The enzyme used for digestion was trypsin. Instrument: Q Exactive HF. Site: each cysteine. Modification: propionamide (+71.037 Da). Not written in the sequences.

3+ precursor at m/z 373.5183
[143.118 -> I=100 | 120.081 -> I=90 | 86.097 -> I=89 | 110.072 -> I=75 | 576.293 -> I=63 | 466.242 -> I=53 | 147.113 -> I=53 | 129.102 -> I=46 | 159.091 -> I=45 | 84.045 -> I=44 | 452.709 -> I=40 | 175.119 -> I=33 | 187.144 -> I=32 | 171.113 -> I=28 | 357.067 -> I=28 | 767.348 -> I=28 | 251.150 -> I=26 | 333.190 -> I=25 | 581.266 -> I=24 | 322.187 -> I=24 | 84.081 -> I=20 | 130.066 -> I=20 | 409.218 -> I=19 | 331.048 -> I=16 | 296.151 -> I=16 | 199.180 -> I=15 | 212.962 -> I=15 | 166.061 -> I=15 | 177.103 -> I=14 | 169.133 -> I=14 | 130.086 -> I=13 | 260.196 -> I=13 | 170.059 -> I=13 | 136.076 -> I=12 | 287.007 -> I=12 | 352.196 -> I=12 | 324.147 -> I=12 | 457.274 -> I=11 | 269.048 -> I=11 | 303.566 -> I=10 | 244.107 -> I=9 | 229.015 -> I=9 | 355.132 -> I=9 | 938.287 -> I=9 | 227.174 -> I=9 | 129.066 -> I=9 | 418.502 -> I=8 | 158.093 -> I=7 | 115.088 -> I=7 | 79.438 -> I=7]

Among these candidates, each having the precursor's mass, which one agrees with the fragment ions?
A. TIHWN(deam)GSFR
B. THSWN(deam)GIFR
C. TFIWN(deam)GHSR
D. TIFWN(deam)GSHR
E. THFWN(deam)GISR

Selected: A, TIHWN(deam)GSFR.

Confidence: 99%
Peak labels:
* 120.081 = Imm-F
* 86.097 = Imm-L/I
* 110.072 = Imm-H
* 466.242 = y_4
* 159.091 = Imm-W
* 452.709 = y_7²⁺
* 175.119 = y_1
* 187.144 = a_2
* 767.348 = y_6
* 251.150 = IH internal
* 581.266 = y_5
* 322.187 = y_2
* 409.218 = y_3
* 296.151 = HW-CO internal
* 352.196 = b_3
* 324.147 = HW internal
* 158.093 = y_1-NH3